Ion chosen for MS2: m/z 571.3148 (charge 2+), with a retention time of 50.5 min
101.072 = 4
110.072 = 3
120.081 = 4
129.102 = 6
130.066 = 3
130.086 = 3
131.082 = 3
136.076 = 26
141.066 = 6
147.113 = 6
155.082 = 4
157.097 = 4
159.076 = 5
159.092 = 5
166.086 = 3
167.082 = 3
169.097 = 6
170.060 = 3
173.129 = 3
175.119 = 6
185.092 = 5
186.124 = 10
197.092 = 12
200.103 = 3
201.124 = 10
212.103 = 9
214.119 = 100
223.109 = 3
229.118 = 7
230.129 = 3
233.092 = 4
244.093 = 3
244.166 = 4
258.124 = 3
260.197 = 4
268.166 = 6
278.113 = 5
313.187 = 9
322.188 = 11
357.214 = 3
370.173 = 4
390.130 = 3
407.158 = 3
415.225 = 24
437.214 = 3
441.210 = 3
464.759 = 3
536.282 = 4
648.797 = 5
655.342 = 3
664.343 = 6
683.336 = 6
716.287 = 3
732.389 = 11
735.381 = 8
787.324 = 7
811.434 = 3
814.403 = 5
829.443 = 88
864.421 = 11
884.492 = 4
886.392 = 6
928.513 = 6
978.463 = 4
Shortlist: {"VNVPGSQAQ[Deamidated]LK": "55%", "VNVPGSQ[Deamidated]AQLK": "40%"}
These differ only in where the modification sits.
From protein: Nucleobindin-1 (NUCB1, Q02818); Protein's organism: Homo sapiens
Fragment assignments (best match): 101.072 (imm(Q)); 129.102 (y(1)-H2O); 130.086 (y(1)-NH3); 147.113 (y(1)); 155.082 (PG internal); 186.124 (a(2)); 197.092 (b(2)-NH3); 200.103 (QA internal); 214.119 (b(2)); 260.197 (y(2)); 313.187 (b(3)); 370.173 (PGSQ internal); 415.225 (y(8)(2+)); 441.210 (PGSQA internal); 464.759 (y(9)(2+)); 536.282 (b(6)-H2O); 664.343 (b(7)-H2O); 732.389 (y(7)); 735.381 (b(8)-H2O); 811.434 (y(8)-H2O); 829.443 (y(8)); 864.421 (b(9)-H2O); 928.513 (y(9))

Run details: Organism of origin: Homo sapiens. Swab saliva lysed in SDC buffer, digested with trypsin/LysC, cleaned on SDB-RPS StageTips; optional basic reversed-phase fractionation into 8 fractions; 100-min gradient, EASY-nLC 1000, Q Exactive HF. Sample details: material: saliva; clinical group: healthy; fraction: 7. The peptides come from proteins digested with trypsin. Fragmentation type: HCD.